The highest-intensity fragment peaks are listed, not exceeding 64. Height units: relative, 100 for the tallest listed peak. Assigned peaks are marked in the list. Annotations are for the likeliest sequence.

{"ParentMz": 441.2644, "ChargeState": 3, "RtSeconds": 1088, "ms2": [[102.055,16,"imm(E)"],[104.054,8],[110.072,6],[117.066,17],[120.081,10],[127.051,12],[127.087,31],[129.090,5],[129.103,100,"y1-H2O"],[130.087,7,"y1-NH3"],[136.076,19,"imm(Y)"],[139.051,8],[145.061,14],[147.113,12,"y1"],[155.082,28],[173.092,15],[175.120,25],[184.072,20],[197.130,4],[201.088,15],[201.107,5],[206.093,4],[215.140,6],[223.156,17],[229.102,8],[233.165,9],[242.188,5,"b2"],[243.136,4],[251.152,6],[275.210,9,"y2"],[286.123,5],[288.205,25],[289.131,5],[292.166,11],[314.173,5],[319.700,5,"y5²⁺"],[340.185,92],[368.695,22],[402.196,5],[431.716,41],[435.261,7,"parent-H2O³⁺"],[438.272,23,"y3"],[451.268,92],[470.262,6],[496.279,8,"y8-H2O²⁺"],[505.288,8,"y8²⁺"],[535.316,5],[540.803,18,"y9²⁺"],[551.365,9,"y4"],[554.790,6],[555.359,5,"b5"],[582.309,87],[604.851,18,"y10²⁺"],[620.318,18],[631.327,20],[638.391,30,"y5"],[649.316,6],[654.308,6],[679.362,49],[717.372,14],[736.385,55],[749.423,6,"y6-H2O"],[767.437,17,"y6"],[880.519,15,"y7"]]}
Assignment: LKAELESLYKK (prob. 0.99)
Mods: none; Error: +4.6 ppm; Backbone bonds with an ion: 10 of 10; Organism: Methanococcus maripaludis; Stretches of unproven order: none
Another precursor seems to contribute: GSGPMYLR, charge 2, m/z 440.72; its peaks: 145.061 = b2; 175.120 = y1; 288.205 = y2; 451.268 = y3; 582.309 = y4; 679.362 = y5; 736.385 = y6

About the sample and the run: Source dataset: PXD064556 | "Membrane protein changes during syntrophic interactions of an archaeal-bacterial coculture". The study's record names Nitratidesulfovibrio vulgaris str. Hildenborough and Methanococcus maripaludis S2. Experimental condition: material: whole cells; medium: CCMA medium, anaerobic, 37 °C; time: stationary phase. Cleaved with trypsin. The spectra come from Orbitrap Exploris 480, and fragmentation was by HCD.